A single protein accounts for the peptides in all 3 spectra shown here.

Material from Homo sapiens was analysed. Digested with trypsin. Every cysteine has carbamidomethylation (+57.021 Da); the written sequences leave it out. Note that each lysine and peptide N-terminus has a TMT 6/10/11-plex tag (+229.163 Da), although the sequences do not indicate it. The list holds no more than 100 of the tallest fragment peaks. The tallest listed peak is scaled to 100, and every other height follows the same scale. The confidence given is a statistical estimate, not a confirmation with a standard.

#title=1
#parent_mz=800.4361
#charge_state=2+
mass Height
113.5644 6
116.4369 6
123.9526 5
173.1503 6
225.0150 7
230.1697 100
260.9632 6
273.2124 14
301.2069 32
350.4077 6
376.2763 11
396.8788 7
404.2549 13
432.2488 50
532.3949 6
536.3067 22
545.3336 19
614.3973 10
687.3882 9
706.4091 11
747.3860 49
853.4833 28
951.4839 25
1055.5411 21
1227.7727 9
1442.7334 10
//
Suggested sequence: AMISDFGLCK
Reliability: 99%
Peak labels: whole tag 230.1697; a1 273.2124; b1 301.2069; y1 376.2763; a2 404.2549; b2 432.2488; y2 536.3067; b3 545.3336; y4 706.4091; b5 747.3860; y5 853.4833; b7 951.4839; y7 1055.5411

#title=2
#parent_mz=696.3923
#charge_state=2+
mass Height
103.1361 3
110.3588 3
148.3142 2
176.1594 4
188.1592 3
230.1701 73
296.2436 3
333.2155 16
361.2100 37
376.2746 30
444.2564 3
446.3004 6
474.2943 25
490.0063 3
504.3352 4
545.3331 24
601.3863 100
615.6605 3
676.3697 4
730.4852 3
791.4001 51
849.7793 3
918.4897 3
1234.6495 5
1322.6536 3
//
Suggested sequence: MIAMDPQK
Reliability: 99%
Peak labels: whole tag 230.1701; a1 333.2155; b1 361.2100; y1 376.2746; a2 446.3004; b2 474.2943; y2 504.3352; b3 545.3331; y3 601.3863; b4 676.3697; b5 791.4001; y6 918.4897

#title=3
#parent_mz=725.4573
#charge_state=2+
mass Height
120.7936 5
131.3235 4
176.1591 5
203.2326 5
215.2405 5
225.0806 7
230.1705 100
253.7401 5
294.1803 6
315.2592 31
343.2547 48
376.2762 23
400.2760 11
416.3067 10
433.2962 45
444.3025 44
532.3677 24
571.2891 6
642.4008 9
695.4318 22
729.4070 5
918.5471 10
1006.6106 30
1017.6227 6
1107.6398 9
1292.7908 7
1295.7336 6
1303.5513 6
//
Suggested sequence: LTPTLYVGK
Reliability: 99%
Peak labels: whole tag 230.1705; a1 315.2592; b1 343.2547; y1 376.2762; a2 416.3067; y2 433.2962; b2 444.3025; y3 532.3677; b4 642.4008; y4 695.4318; b6 918.5471; y7 1006.6106; b7 1017.6227; y8 1107.6398

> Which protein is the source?
Serine/threonine-protein kinase/endoribonuclease IRE1 (ERN1, O75460).

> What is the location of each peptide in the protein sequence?
LTPTLYVGK (280-288), AMISDFGLCK (707-716), MIAMDPQK (812-819).

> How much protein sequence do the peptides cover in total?
Residue count: 27 covered of 977 total (3%).